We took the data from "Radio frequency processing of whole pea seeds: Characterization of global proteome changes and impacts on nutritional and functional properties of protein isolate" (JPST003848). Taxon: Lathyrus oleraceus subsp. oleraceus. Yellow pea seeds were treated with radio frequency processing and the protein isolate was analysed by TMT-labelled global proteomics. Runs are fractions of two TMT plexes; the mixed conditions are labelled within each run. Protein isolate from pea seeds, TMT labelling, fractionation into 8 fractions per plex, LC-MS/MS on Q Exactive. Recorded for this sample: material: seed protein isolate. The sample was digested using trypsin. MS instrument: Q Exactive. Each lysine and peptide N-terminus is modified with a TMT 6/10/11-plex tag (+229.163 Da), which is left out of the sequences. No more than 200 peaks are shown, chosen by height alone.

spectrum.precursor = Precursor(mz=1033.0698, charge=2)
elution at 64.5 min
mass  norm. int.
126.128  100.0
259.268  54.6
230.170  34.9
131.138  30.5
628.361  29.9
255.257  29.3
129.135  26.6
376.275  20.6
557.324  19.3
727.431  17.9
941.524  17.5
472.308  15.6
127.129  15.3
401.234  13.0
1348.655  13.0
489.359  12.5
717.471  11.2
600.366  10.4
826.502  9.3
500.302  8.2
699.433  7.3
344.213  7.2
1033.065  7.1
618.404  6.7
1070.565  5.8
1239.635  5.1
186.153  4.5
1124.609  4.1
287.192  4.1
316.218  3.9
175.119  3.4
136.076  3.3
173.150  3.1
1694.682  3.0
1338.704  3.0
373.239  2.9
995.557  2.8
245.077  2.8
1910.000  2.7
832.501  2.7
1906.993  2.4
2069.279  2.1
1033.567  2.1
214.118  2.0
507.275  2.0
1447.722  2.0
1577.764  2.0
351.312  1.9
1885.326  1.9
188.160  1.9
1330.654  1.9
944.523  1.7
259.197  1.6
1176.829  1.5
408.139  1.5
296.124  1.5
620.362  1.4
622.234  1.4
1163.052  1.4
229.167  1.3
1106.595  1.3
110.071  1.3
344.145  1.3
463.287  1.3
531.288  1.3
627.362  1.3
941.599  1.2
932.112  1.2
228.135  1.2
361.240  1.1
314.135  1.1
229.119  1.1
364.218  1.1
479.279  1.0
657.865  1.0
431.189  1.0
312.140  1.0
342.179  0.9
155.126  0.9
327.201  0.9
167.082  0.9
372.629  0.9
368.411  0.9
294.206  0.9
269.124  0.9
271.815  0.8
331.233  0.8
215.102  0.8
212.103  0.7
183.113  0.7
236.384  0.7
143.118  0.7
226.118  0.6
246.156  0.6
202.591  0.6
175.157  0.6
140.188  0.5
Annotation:
376.275,y1 +K
489.359,y2 +L
618.404,y3 +E
717.471,y4 +V
832.501,y5 +D
995.557,y6 +Y
1124.609,y7 +E
1239.635,y8 +D
1338.704,y9 +V
287.192,b1 +G
344.213,b2 +G
401.234,b3 +G
500.302,b4 +V
557.324,b5 +G
628.361,b6 +A
727.431,b7 +V
826.502,b8 +V
941.524,b9 +D
1070.565,b10 +E
1348.655,b12 +YD
1447.722,b13 +V
1106.595,y7-H2O
1330.654,b12-H2O
259.197,a1
316.218,a2
373.239,a3
472.308,a4
600.366,a6
699.433,a7
1033.065,parent²⁺
214.118,internal GGV
215.102,internal VD
228.135,internal VGA
229.119,internal VE
245.077,internal DE
327.201,internal VGAV
344.145,internal VDE
408.139,internal DEY
136.076,imm(Y)
230.170,intact tag
126.128,tag reporter
127.129,tag reporter
129.135,tag reporter
131.138,tag reporter
1033.567,parent²⁺ 13C
Match: GGGVGAVVDEYDVELK
Match confidence: confident
Modifications: only the fixed ones
Monoisotopic mass: 2064.1145 Da
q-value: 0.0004
Residues whose order the peaks leave open: none